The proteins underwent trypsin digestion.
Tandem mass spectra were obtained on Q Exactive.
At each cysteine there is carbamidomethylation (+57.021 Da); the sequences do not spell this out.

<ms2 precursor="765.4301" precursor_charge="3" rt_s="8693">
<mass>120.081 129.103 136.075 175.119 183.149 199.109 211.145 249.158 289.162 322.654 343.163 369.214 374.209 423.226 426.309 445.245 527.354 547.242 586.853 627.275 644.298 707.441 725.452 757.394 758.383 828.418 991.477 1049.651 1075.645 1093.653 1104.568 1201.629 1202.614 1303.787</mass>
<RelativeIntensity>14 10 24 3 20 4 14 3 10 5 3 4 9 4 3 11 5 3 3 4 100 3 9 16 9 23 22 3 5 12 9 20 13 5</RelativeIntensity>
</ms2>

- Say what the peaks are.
  136.08 (imm Y); 175.12 (y1); 183.15 (int. PL-CO); 199.11 (int. TP); 211.15 (int. PL); 289.16 (y2); 322.65 (y5++); 369.21 (int. TPLG); 374.21 (int. PLY); 426.31 (b4); 445.25 (int. PLYA); 527.35 (b5); 547.24 (y4); 586.85 (b12-H2O++); 627.28 (y5-NH3); 644.30 (y5); 707.44 (b7-H2O); 725.45 (b7); 757.39 (y6); 828.42 (y7); 991.48 (y8); 1075.65 (b11-H2O); 1093.65 (b11); 1104.57 (y9); 1201.63 (y10); 1303.79 (b13)

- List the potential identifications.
  KLLATPTPLGTPLYAIPEENR [0.99]

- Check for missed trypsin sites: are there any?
  1, on the C-terminal side of K1.

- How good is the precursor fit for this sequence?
  The calculated value is m/z 765.4300, and the resulting error is +0.1 ppm.